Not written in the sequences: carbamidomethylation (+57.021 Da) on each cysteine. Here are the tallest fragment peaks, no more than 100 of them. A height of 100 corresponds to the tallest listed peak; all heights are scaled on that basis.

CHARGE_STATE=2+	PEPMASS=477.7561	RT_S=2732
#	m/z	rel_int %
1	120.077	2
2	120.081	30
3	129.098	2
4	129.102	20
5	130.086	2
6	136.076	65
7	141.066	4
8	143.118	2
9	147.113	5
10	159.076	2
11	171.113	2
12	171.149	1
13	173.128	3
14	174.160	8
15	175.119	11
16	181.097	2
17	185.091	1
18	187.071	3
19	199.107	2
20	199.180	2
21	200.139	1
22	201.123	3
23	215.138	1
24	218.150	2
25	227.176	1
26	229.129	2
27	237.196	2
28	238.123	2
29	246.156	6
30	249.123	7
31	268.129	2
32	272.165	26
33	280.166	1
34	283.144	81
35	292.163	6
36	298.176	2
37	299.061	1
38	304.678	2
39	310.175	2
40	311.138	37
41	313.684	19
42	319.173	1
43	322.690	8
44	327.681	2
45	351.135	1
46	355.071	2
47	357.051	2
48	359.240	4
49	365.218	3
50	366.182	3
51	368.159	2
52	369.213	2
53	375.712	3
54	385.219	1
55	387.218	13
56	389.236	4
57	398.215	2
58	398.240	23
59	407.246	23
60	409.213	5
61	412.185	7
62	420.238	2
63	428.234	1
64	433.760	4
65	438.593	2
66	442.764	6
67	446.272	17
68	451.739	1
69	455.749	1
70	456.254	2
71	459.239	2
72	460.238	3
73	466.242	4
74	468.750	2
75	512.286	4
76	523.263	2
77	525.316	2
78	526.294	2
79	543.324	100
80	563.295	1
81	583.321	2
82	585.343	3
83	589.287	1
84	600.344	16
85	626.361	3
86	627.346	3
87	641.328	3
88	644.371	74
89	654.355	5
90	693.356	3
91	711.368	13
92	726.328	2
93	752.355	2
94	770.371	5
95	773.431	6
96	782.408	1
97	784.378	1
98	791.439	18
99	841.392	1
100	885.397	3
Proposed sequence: YFTPSIAR
Match probability: 0.99
Mods: none
Calculated monoisotopic mass: 953.4971 Da
Precursor error: +0.6 ppm
Bonds covered: 7 of 7
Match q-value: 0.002
Neutral mass: 953.498 Da
Peptide ends: one end was not made by the enzyme
Order not fixed by the main ion series: none
What each peak is:
* 175.119 = y1
* 246.156 = y2
* 359.240 = y3
* 446.272 = y4
* 543.324 = y5
* 272.165 = y5++
* 644.371 = y6
* 322.690 = y6++
* 791.439 = y7
* 311.138 = b2
* 412.185 = b3
* 229.129 = y2-NH3
* 525.316 = y5-H2O
* 526.294 = y5-NH3
* 626.361 = y6-H2O
* 627.346 = y6-NH3
* 313.684 = y6-H2O++
* 773.431 = y7-H2O
* 387.218 = y7-H2O++
* 283.144 = a2
* 468.750 = precursor-H2O++
* 171.113 = int. TP-CO
* 173.128 = int. SI-CO
* 181.097 = int. TP-H2O
* 185.091 = int. PS
* 199.107 = int. TP
* 201.123 = int. SI
* 249.123 = int. FT
* 280.166 = int. PSI-H2O
* 298.176 = int. PSI
* 369.213 = int. PSIA
* 120.081 = immonium F
* 136.076 = immonium Y

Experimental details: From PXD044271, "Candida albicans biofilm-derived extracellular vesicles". The sample originates from Candida albicans. Recorded for this sample: strain: SC5314; material: biofilm-derived extracellular vesicles; medium: RPMI 1640 with HEPES; time: 48 h biofilm growth. The protease used was trypsin. The mass spectrometer used for acquisition was Q Exactive HF.